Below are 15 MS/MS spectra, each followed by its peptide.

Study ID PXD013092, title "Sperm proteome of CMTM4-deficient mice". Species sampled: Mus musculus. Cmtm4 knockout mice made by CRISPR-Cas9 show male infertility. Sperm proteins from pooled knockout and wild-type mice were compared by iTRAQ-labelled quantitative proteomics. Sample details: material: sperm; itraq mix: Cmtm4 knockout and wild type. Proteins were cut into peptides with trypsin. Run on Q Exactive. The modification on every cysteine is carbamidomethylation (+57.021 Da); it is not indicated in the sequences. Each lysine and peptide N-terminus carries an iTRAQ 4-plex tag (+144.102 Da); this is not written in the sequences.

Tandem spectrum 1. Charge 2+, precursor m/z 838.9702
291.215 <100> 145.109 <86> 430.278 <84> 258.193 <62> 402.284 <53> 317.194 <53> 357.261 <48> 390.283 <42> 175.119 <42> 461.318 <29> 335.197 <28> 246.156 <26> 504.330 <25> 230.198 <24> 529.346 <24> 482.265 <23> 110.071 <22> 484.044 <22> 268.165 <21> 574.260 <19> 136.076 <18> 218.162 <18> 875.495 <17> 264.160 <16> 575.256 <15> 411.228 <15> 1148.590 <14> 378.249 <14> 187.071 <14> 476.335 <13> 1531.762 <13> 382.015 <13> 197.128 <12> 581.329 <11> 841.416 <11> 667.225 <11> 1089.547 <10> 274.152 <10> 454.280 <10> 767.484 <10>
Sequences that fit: {"TALVSADGEEVAVK": "99%"}
Calculated mass: 1675.9236 Da
Bonds covered: 8 of 13
Protein: Lamin-B2 (Lmnb2, P21619)
Position in protein: 538-551
Protein's organism: Mus musculus
Residues the ladder does not order: S5-D7, G8-V11
Ion assignments:
m/z 145.109: whole tag
m/z 187.071: int(AD)
m/z 218.162: a1
m/z 246.156: b1
m/z 291.215: y1
m/z 317.194: b2
m/z 390.283: y2
m/z 402.284: a3
m/z 430.278: b3
m/z 461.318: y3
m/z 529.346: b4
m/z 875.495: y7
m/z 1148.590: y10

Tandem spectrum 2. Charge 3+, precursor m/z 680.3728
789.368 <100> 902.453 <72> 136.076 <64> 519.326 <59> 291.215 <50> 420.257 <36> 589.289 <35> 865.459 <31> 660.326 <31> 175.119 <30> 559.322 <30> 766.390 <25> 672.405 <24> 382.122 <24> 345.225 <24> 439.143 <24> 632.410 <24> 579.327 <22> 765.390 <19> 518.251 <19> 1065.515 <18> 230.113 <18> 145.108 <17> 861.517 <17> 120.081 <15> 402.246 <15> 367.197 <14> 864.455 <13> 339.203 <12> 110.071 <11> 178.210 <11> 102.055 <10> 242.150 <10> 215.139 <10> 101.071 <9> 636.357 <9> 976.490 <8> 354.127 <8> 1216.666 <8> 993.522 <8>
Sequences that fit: {"MNQAAELYLTQIVEK": "99%"}
Calculated mass: 2038.1012 Da
Bonds covered: 11 of 14
Residues the ladder does not order: M1-Q3, T10-Q11
Ion assignments:
m/z 101.071: imm Q
m/z 102.055: imm E
m/z 136.076: imm Y
m/z 145.108: whole tag
m/z 215.139: int(LT)
m/z 230.113: int(TQ)
m/z 242.150: int(QI)
m/z 291.215: y1
m/z 402.246: y2-H2O
m/z 420.257: y2
m/z 518.251: b3
m/z 519.326: y3
m/z 589.289: b4
m/z 632.410: y4
m/z 660.326: b5
m/z 789.368: b6
m/z 861.517: y6
m/z 902.453: b7
m/z 1065.515: b8

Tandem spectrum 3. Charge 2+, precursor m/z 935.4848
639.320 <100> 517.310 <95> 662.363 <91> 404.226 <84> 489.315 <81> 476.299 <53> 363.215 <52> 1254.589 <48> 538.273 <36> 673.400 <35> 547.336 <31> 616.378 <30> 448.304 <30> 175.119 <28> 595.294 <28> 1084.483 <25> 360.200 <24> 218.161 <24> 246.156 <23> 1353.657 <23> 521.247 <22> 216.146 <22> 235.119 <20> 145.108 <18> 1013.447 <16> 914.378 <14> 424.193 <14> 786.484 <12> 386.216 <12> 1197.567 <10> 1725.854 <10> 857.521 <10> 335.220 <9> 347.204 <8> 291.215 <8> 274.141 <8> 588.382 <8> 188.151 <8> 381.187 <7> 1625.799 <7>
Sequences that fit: {"TTGLVGLAVCDTPHER": "99%"}
Calculated mass: 1868.9536 Da
Bonds covered: 12 of 15
Protein: NADH dehydrogenase [ubiquinone] 1 alpha subcomplex subunit 5 (Ndufa5, Q9CPP6)
Position in protein: 8-23
Protein's organism: Mus musculus
Residues the ladder does not order: C10-D11, P13-E15
Ion assignments:
m/z 145.108: whole tag
m/z 175.119: y1
m/z 218.161: a1
m/z 235.119: int(PH)
m/z 246.156: b1
m/z 347.204: b2
m/z 386.216: b3-H2O
m/z 404.226: b3
m/z 424.193: y3-NH3
m/z 489.315: a4
m/z 517.310: b4
m/z 521.247: y4-NH3
m/z 538.273: y4
m/z 588.382: a5
m/z 616.378: b5
m/z 639.320: y5
m/z 673.400: b6
m/z 786.484: b7
m/z 857.521: b8
m/z 914.378: y7
m/z 1013.447: y8
m/z 1084.483: y9
m/z 1197.567: y10
m/z 1254.589: y11
m/z 1353.657: y12

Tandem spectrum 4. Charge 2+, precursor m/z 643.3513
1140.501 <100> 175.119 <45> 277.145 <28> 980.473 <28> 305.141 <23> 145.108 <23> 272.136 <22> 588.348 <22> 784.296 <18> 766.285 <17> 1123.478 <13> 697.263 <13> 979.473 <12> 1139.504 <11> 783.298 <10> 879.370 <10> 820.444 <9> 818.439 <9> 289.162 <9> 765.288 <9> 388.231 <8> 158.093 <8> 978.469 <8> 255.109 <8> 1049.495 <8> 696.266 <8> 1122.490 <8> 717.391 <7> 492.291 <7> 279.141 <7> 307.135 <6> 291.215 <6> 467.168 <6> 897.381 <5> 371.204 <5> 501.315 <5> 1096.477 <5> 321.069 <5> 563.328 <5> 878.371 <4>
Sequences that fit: {"LSYNTASNK": "90%"}
Calculated mass: 1284.6918 Da
Bonds covered: 3 of 8
Protein: Large ribosomal subunit protein eL34 (Rpl34, Q9D1R9)
Position in protein: 11-19
Protein's organism: Mus musculus
Residues the ladder does not order: L1-T5, S7-N8
Ion assignments:
m/z 145.108: whole tag
m/z 291.215: y1
m/z 388.231: y2-NH3
m/z 492.291: y3
m/z 563.328: y4
m/z 978.469: b8-NH3

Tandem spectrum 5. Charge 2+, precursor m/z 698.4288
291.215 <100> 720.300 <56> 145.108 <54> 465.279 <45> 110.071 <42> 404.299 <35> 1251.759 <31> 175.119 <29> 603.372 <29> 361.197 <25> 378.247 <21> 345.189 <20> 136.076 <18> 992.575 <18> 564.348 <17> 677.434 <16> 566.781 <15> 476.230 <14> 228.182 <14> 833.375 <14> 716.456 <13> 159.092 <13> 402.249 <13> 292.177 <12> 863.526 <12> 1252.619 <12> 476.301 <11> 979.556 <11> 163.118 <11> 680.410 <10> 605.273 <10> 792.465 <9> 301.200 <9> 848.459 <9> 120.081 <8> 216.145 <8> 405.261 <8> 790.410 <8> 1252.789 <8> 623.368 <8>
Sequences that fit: {"KGEIFELK": "99%"}
Calculated mass: 1394.8499 Da
Bonds covered: 6 of 7
Residues the ladder does not order: G2-E3
Ion assignments:
m/z 120.081: imm F
m/z 145.108: whole tag
m/z 291.215: y1
m/z 404.299: y2
m/z 603.372: b3
m/z 680.410: y4
m/z 716.456: b4
m/z 863.526: b5
m/z 979.556: y7
m/z 992.575: b6

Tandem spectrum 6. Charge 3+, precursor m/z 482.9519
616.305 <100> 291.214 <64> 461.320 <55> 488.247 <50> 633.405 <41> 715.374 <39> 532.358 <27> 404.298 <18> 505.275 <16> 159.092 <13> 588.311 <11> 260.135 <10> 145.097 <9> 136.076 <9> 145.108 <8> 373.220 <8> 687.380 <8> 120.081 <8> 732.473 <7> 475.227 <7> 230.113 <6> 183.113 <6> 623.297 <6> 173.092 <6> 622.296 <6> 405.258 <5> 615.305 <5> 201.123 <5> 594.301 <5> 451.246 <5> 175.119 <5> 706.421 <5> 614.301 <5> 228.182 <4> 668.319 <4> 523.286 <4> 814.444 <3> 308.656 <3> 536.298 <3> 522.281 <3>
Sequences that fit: {"DIDQVVTAGLK": "99%"}
Calculated mass: 1445.8333 Da
Bonds covered: 10 of 10
Protein: Glutathione hydrolase 1 proenzyme (Ggt1, Q60928)
Position in protein: 517-527
Protein's organism: Mus musculus
Residues the ladder does not order: none
Ion assignments:
m/z 145.097: int(TA-CO)
m/z 145.108: whole tag
m/z 173.092: int(TA)
m/z 183.113: int(VT-H2O)
m/z 201.123: int(VT)
m/z 230.113: int(TAG)
m/z 260.135: b1
m/z 291.214: y1
m/z 373.220: b2
m/z 404.298: y2
m/z 461.320: y3
m/z 488.247: b3
m/z 532.358: y4
m/z 588.311: a4
m/z 616.305: b4
m/z 633.405: y5
m/z 687.380: a5
m/z 715.374: b5
m/z 732.473: y6
m/z 814.444: b6

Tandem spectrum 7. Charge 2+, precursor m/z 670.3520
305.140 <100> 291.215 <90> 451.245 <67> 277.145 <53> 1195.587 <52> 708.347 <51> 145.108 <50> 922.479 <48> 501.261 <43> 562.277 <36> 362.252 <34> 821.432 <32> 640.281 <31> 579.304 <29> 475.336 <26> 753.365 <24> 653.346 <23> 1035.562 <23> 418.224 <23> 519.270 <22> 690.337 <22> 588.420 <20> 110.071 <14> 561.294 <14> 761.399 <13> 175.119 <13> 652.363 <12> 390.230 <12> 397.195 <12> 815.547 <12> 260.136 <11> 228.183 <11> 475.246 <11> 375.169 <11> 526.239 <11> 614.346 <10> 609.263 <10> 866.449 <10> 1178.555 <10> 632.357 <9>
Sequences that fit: {"CITIEQCK": "99%"}
Calculated mass: 1338.6879 Da
Bonds covered: 7 of 7
Protein: LY6/PLAUR domain containing 9 (Lypd9, Q8C5Z9)
Position in protein: 93-100
Protein's organism: Mus musculus
Residues the ladder does not order: none
Ion assignments:
m/z 145.108: whole tag
m/z 277.145: a1
m/z 291.215: y1
m/z 305.140: b1
m/z 390.230: a2
m/z 418.224: b2
m/z 451.245: y2
m/z 501.261: b3-H2O
m/z 519.270: b3
m/z 561.294: y3-H2O
m/z 562.277: y3-NH3
m/z 579.304: y3
m/z 614.346: b4-H2O
m/z 632.357: b4
m/z 690.337: y4-H2O
m/z 708.347: y4
m/z 761.399: b5
m/z 821.432: y5
m/z 922.479: y6
m/z 1035.562: y7

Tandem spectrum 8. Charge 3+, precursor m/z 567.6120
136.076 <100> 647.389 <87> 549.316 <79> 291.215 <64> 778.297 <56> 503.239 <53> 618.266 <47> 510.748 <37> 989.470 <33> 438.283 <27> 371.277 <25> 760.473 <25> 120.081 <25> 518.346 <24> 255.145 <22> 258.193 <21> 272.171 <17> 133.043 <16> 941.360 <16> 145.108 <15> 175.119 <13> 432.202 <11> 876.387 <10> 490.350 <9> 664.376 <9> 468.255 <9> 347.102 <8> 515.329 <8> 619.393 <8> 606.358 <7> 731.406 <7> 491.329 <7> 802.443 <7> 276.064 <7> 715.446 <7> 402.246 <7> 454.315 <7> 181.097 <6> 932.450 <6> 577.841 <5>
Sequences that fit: {"LIFELYCDACPR": "99%"}
Calculated mass: 1699.8184 Da
Bonds covered: 11 of 11
Protein: Probable inactive peptidyl-prolyl cis-trans isomerase-like 6 (Ppil6, Q9D6D8)
Position in protein: 160-171
Protein's organism: Mus musculus
Residues the ladder does not order: none
Ion assignments:
m/z 120.081: imm F
m/z 133.043: imm C(cam)
m/z 136.076: imm Y
m/z 145.108: whole tag
m/z 175.119: y1
m/z 255.145: y2-NH3
m/z 258.193: b1
m/z 272.171: y2
m/z 276.064: int(CD)
m/z 347.102: int(CDA)
m/z 371.277: b2
m/z 432.202: y3
m/z 490.350: a3
m/z 503.239: y4
m/z 518.346: b3
m/z 618.266: y5
m/z 619.393: a4
m/z 647.389: b4
m/z 760.473: b5
m/z 778.297: y6
m/z 941.360: y7

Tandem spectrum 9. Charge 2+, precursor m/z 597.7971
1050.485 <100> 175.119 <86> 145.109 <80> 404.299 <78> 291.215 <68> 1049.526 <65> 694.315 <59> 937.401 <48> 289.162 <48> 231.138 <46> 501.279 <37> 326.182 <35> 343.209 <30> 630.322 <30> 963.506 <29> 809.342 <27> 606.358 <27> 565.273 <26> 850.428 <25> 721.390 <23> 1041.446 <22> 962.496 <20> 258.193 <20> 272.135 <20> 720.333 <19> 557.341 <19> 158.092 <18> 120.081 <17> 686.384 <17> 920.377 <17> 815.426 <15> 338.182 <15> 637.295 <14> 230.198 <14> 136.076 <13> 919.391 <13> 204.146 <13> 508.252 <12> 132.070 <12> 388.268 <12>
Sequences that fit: {"LQDEFENR": "99%"}
Calculated mass: 1193.5799 Da
Bonds covered: 6 of 7
Protein: Eukaryotic translation initiation factor 4 gamma 2 (Eif4g2, Q62448)
Position in protein: 171-178
Protein's organism: Mus musculus
Residues the ladder does not order: F5-E6
Ion assignments:
m/z 120.081: imm F
m/z 145.109: whole tag
m/z 158.092: y1-NH3
m/z 175.119: y1
m/z 230.198: a1
m/z 258.193: b1
m/z 272.135: y2-NH3
m/z 289.162: y2
m/z 501.279: b3
m/z 565.273: y4
m/z 630.322: b4
m/z 694.315: y5
m/z 809.342: y6
m/z 919.391: y7-H2O
m/z 920.377: y7-NH3
m/z 937.401: y7

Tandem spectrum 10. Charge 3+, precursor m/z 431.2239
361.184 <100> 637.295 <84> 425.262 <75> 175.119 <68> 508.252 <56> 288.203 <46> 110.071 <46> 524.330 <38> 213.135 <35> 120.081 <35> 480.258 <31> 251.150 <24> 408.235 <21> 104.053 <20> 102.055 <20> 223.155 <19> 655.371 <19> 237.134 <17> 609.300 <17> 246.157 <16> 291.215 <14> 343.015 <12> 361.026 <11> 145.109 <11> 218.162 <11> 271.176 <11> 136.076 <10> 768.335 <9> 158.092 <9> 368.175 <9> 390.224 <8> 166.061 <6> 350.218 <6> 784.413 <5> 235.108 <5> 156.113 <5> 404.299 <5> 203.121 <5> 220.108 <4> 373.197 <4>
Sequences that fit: {"TDFEMVHLR": "99%"}
Calculated mass: 1290.6512 Da
Bonds covered: 8 of 8
Protein: Rab3 GTPase-activating protein catalytic subunit (Rab3gap1, Q80UJ7)
Position in protein: 188-196
Protein's organism: Mus musculus
Residues the ladder does not order: none
Ion assignments:
m/z 102.055: imm E
m/z 104.053: imm M
m/z 110.071: imm H
m/z 120.081: imm F
m/z 145.109: whole tag
m/z 158.092: y1-NH3
m/z 175.119: y1
m/z 213.135: y3^2
m/z 218.162: a1
m/z 223.155: int(HL-CO)
m/z 237.134: int(VH)
m/z 246.157: b1
m/z 251.150: int(HL)
m/z 271.176: y2-NH3
m/z 288.203: y2
m/z 350.218: int(VHL)
m/z 361.184: b2
m/z 368.175: int(MVH)
m/z 408.235: y3-NH3
m/z 425.262: y3
m/z 480.258: a3
m/z 508.252: b3
m/z 524.330: y4
m/z 609.300: a4
m/z 637.295: b4
m/z 655.371: y5
m/z 768.335: b5
m/z 784.413: y6

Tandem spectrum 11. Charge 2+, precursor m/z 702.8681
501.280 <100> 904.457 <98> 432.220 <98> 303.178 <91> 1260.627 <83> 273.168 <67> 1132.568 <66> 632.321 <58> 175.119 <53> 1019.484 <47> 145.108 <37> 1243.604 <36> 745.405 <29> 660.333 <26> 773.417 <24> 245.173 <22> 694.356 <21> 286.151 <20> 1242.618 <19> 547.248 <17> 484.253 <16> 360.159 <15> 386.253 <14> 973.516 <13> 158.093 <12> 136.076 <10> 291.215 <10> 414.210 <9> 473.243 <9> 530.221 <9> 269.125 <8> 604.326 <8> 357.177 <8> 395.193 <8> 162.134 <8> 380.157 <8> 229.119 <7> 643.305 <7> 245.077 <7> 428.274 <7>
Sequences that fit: {"QLDMILDEQR": "99%"}
Calculated mass: 1403.7200 Da
Bonds covered: 9 of 9
Protein: Protein ERGIC-53 (Lman1, Q9D0F3)
Position in protein: 359-368
Protein's organism: Mus musculus
Residues the ladder does not order: none
Ion assignments:
m/z 145.108: whole tag
m/z 158.093: y1-NH3
m/z 175.119: y1
m/z 229.119: int(LD)
m/z 245.077: int(DE)
m/z 245.173: a1
m/z 273.168: b1
m/z 286.151: y2-NH3
m/z 303.178: y2
m/z 360.159: int(LDM)
m/z 386.253: b2
m/z 414.210: y3-H2O
m/z 432.220: y3
m/z 473.243: int(LDMI)
m/z 484.253: b3-NH3
m/z 501.280: b3
m/z 530.221: y4-NH3
m/z 547.248: y4
m/z 604.326: a4
m/z 632.321: b4
m/z 643.305: y5-NH3
m/z 660.333: y5
m/z 694.356: p-NH3^2
m/z 745.405: b5
m/z 773.417: y6
m/z 904.457: y7
m/z 973.516: b7
m/z 1019.484: y8
m/z 1132.568: y9

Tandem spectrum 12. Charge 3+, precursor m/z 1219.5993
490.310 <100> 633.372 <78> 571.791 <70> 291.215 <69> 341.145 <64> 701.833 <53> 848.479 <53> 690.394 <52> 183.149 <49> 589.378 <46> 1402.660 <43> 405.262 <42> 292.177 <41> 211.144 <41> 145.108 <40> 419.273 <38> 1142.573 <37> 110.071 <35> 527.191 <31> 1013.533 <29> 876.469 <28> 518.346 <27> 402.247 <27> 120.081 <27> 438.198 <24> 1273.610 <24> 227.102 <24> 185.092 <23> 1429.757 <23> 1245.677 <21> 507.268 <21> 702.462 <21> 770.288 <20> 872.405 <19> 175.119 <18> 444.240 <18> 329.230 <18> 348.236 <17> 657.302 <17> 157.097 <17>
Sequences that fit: {"FILDGWHEMEPENPLFQPSPSMNNLVAQK": "90%"}
Calculated mass: 3655.8047 Da
Bonds covered: 17 of 28
Protein: Hydroxyacyl-coenzyme A dehydrogenase, mitochondrial (Hadh, Q61425)
Position in protein: 272-300
Protein's organism: Mus musculus
Residues the ladder does not order: P11-Q17, P18-S19, P20-N24
Ion assignments:
m/z 110.071: imm H
m/z 120.081: imm F
m/z 145.108: whole tag
m/z 157.097: int(PS-CO)
m/z 183.149: int(PL-CO)
m/z 185.092: int(PS)
m/z 211.144: int(PL)
m/z 227.102: int(EP)
m/z 291.215: y1
m/z 292.177: b1
m/z 341.145: int(PEN)
m/z 402.247: y2-NH3
m/z 405.262: b2
m/z 419.273: y2
m/z 438.198: int(PENP)
m/z 490.310: y3
m/z 507.268: b7^2
m/z 518.346: b3
m/z 527.191: int(HEME)
m/z 571.791: b8^2
m/z 589.378: y4
m/z 633.372: b4
m/z 657.302: int(PSMNNL)
m/z 690.394: b5
m/z 701.833: b10^2
m/z 702.462: y5
m/z 848.479: a6
m/z 876.469: b6
m/z 1013.533: b7
m/z 1142.573: b8
m/z 1245.677: y10
m/z 1273.610: b9
m/z 1402.660: b10
m/z 1429.757: y12

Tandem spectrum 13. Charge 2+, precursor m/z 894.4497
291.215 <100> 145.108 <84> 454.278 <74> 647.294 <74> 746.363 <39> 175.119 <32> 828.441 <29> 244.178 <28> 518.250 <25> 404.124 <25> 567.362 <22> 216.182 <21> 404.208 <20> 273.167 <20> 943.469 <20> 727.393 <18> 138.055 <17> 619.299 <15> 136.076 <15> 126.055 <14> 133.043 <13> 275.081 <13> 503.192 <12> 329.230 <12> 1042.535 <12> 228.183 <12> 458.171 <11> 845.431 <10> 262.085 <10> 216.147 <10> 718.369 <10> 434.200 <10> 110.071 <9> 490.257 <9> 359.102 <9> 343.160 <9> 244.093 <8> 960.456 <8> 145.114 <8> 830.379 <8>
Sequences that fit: {"VCNEVVDTCLYK": "99%"}
Calculated mass: 1786.8837 Da
Bonds covered: 11 of 11
Protein: Protein phosphatase 1A (Ppm1a, P49443)
Position in protein: 267-278
Protein's organism: Mus musculus
Residues the ladder does not order: none
Ion assignments:
m/z 133.043: imm C(cam)
m/z 136.076: imm Y
m/z 145.108: whole tag
m/z 216.182: a1
m/z 244.093: int(NE)
m/z 244.178: b1
m/z 262.085: int(TC)
m/z 275.081: int(CN)
m/z 291.215: y1
m/z 343.160: int(NEV)
m/z 404.124: int(CNE)
m/z 404.208: b2
m/z 454.278: y2
m/z 490.257: a3
m/z 503.192: int(CNEV)
m/z 518.250: b3
m/z 567.362: y3
m/z 619.299: a4
m/z 647.294: b4
m/z 718.369: a5
m/z 727.393: y4
m/z 746.363: b5
m/z 828.441: y5
m/z 845.431: b6
m/z 943.469: y6
m/z 960.456: b7
m/z 1042.535: y7

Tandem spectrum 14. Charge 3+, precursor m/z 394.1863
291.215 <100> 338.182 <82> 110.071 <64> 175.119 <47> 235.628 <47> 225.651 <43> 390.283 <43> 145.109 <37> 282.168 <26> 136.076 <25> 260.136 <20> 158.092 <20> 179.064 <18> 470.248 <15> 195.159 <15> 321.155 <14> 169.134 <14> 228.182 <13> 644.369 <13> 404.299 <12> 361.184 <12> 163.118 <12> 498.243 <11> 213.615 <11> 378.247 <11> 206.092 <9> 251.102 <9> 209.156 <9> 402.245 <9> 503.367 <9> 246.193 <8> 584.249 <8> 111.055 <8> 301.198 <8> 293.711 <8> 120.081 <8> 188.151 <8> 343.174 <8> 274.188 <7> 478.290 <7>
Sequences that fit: {"DTHVMDYR": "90%"}
Calculated mass: 1179.5464 Da
Bonds covered: 6 of 7
Protein: Proteasome activator complex subunit 2 (Psme2, P97372)
Position in protein: 181-188
Protein's organism: Mus musculus
Residues the ladder does not order: M5-D6
Ion assignments:
m/z 110.071: imm H
m/z 136.076: imm Y
m/z 145.109: whole tag
m/z 158.092: y1-NH3
m/z 175.119: y1
m/z 260.136: b1
m/z 321.155: y2-NH3
m/z 338.182: y2
m/z 343.174: b2-H2O
m/z 361.184: b2
m/z 470.248: a3
m/z 498.243: b3
m/z 584.249: y4

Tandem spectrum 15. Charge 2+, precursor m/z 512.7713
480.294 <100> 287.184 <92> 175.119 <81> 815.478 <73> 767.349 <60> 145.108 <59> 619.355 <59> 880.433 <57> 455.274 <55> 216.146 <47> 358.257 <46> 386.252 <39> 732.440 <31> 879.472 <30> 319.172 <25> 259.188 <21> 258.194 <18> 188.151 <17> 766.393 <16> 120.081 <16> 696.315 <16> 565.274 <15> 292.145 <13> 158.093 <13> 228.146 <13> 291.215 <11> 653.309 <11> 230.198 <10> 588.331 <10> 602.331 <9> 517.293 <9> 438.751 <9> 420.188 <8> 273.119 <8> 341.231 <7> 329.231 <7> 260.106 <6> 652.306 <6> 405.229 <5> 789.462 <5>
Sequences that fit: {"IAMGAFDR": "99%"}
Calculated mass: 1023.5293 Da
Bonds covered: 6 of 7
Protein: Medium-chain specific acyl-CoA dehydrogenase, mitochondrial (Acadm, P45952)
Position in protein: 272-279
Protein's organism: Mus musculus
Residues the ladder does not order: F6-D7
Ion assignments:
m/z 120.081: imm F
m/z 145.108: whole tag
m/z 158.093: y1-NH3
m/z 175.119: y1
m/z 230.198: a1
m/z 258.194: b1
m/z 260.106: int(AMG)
m/z 273.119: y2-NH3
m/z 329.231: b2
m/z 420.188: y3-NH3
m/z 517.293: b4
m/z 565.274: y5
m/z 588.331: b5
m/z 696.315: y6
m/z 767.349: y7